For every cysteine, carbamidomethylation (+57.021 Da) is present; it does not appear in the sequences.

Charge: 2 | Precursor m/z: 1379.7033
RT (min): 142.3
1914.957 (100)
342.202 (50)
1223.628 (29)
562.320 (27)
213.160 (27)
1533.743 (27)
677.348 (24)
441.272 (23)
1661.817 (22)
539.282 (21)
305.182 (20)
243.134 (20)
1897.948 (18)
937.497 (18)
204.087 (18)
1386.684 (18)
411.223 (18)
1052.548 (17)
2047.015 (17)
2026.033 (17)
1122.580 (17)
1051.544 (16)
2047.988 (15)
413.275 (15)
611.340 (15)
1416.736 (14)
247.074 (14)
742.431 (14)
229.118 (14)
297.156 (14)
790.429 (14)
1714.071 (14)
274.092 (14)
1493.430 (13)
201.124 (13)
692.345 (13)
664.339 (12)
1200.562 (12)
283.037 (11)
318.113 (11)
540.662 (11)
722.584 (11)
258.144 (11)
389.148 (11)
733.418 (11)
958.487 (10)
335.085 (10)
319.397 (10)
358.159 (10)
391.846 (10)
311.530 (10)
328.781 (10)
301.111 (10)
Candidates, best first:
1) VLEVSTSQPGVQFYTANFLDGSITGK (prob. 0.99)
Elemental formula: C124H192N30O41; Calculated mass: 2757.3861 Da; Matched intensity: 57%; Cleavages seen: 14 of 25; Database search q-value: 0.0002; Organism: Sparus aurata
Ions assigned:
201.12: internal SI
213.16: b(2)
229.12: internal EV
243.13: internal LE
258.14: internal GSI
305.18: y(3)
342.20: b(3)
413.28: a(4)
441.27: b(4)
562.32: y(6)
611.34: b(6)-H2O
677.35: y(7)
692.35: internal PGVQFY
790.43: y(8)
937.50: y(9)
1051.54: y(10)
1052.55: y(10)+i
1122.58: y(11)
1223.63: y(12)
1386.68: y(13)
1661.82: y(15)
1897.95: y(18)-NH3
1914.96: y(18)

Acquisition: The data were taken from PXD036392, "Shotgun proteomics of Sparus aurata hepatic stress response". Sample from Sparus aurata. Digestion: trypsin. Measurements were performed with Q Exactive as the instrument.